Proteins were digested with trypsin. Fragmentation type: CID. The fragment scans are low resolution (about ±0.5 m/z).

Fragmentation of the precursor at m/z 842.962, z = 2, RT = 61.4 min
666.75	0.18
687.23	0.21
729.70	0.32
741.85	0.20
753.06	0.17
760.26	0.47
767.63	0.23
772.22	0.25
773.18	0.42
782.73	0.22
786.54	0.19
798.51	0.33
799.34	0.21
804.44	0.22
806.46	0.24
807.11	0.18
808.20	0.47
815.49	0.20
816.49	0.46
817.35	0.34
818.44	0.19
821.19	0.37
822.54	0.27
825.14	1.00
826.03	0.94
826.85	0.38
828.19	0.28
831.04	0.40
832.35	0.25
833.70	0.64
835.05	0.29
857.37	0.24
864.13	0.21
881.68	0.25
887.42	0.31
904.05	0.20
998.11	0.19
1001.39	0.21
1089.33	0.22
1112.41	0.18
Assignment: KVEAELQEALANLEK (prob. 60%)
Measured neutral mass: 1683.909 Da
Fragment assignments: 687.23: y6+ | 729.70: y13++ | 798.51: b7+ | 799.34: b7+ M+1 | 833.70: parent-H2O++ | 887.42: y8+